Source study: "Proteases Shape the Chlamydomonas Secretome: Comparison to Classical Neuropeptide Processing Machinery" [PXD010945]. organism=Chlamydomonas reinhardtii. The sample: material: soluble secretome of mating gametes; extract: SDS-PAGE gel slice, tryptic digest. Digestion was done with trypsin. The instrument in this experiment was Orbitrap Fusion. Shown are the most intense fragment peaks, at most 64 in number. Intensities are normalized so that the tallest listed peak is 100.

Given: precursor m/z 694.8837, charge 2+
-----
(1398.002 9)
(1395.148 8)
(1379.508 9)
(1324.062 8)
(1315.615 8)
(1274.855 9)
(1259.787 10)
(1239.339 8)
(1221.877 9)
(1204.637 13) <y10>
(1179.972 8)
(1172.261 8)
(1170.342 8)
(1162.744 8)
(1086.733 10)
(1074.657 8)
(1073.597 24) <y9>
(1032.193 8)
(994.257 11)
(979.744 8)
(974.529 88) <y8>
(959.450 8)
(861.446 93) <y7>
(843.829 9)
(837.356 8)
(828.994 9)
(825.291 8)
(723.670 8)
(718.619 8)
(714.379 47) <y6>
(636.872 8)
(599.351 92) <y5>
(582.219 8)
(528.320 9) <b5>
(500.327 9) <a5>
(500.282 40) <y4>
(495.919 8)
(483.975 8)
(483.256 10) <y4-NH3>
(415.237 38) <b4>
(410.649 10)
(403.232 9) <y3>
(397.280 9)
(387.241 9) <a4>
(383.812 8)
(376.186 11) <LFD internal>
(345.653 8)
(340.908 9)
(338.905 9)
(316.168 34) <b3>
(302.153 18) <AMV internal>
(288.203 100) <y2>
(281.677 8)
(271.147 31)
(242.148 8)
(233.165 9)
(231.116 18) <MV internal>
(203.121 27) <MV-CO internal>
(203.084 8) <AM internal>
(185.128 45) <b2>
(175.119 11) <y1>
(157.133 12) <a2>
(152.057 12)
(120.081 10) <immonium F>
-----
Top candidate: LAMVLFDVPDIR
P(correct): 99%
Modifications: none
Elemental formula: C64H105N15O17S
Calculated mass: 1387.7534 Da
Explained intensity: 68%
Bond coverage: 10 of 11
Protein: phenylalanine--tRNA ligase (CHLRE_02g079600v5, A0A2K3E0H7)
Residues: 306-317
Taxon: Chlamydomonas reinhardtii
Order not fixed by the main ion series: L1-A2